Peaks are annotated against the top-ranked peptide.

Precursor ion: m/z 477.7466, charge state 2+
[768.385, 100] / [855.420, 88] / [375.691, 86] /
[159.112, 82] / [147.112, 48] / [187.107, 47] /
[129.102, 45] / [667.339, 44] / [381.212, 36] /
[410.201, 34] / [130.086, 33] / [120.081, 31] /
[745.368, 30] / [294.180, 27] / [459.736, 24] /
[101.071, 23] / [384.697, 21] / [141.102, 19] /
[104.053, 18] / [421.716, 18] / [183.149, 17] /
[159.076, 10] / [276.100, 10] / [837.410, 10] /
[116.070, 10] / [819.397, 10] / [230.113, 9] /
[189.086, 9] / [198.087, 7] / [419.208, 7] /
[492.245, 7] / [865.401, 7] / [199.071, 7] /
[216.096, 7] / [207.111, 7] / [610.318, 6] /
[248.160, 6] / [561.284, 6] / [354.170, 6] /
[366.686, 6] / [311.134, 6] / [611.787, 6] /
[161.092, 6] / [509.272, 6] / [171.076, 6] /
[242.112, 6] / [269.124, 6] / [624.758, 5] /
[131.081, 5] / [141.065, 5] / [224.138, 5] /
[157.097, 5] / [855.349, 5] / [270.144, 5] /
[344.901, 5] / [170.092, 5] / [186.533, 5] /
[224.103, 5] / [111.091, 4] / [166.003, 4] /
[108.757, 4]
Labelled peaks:
- imm Q, 101.07
- imm F, 120.08
- y1-H2O, 129.10
- y1-NH3, 130.09
- int TG-CO, 131.08
- int TG-H2O, 141.07
- y1, 147.11
- int TG, 159.08
- a2, 159.11
- int ST-CO, 161.09
- int ST-H2O, 171.08
- b2, 187.11
- int ST, 189.09
- int QS-H2O, 198.09
- int QS, 216.10
- int TQ, 230.11
- b3-H2O, 270.14
- y2, 294.18
- y7-H2O++, 375.69
- y3, 381.21
- y7++, 384.70
- y8-H2O++, 419.21
- y4-NH3, 492.25
- y4, 509.27
- y5, 610.32
- y6, 667.34
- y7, 768.39
- y8-H2O, 837.41
- y8, 855.42
Top hit: VSTGTQSFK
ID confidence: 0.99
Other candidates: none found
Formula: C41H67N11O15 | Mass error: -3.3 ppm | Share of listed intensity explained: 72% | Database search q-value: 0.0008 | Protein: ATP synthase-coupling factor 6, mitochondrial (Bma-atp-4, A0A0J9XN77) | Protein positions: 41-49 | Neutral mass: 953.479 Da | Cleavage: one end was not made by the enzyme | Stretches of unproven order: none

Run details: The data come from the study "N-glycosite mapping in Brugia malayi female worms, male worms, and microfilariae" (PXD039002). The sample was prepared from Brugia malayi. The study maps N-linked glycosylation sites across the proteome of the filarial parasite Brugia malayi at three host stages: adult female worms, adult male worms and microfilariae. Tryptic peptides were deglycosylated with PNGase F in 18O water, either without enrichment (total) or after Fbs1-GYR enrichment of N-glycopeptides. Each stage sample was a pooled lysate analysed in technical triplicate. Experimental condition: material: whole worms; time: adult female; treatment: PNGase F deglycosylation in 18O water; extract: total tryptic peptides (no enrichment). enzyme=trypsin. Spectra from Q Exactive, fragmentation method HCD.